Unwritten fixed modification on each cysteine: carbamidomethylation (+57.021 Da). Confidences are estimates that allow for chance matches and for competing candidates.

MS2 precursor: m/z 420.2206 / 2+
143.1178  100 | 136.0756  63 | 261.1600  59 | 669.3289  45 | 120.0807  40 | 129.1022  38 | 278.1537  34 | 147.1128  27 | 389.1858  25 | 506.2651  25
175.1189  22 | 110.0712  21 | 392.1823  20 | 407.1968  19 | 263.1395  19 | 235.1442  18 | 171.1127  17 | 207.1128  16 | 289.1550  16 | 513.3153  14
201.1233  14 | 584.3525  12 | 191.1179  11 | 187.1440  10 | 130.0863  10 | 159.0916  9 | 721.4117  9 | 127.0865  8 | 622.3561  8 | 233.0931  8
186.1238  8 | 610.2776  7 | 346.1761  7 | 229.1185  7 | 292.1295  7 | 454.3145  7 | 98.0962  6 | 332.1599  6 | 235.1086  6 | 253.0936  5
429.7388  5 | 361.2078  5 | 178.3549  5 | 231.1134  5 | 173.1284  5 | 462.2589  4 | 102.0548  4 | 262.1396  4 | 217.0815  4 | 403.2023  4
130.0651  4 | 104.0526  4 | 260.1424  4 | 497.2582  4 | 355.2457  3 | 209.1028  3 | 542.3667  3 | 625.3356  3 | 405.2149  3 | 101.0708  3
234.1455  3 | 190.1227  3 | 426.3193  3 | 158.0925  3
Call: GLYVEMK
Match probability: 0.99
Modifications: none
Theoretical neutral mass: 838.4259 Da
Precursor mass error: +0.9 ppm
Explained intensity: 55%
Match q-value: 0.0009
Identified fragments:
143.1178  a2
136.0756  immonium Y
669.3289  y5
129.1022  y1-H2O
278.1537  y2
147.1128  y1
389.1858  y3-H2O
506.2651  y4
392.1823  int YVE
407.1968  y3
263.1395  int YV
235.1442  int YV-CO
171.1127  b2
201.1233  int VE-CO
130.0863  y1-NH3
229.1185  int VE
102.0548  immonium E
104.0526  immonium M
260.1424  y2-H2O

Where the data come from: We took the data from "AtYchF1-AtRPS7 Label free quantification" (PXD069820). The specimen is from Arabidopsis thaliana. Sample details: material: whole seedlings; time: 11 days old. Enzymatic digestion was performed using trypsin. Fragment spectra were generated by HCD and measured on Orbitrap Fusion Lumos.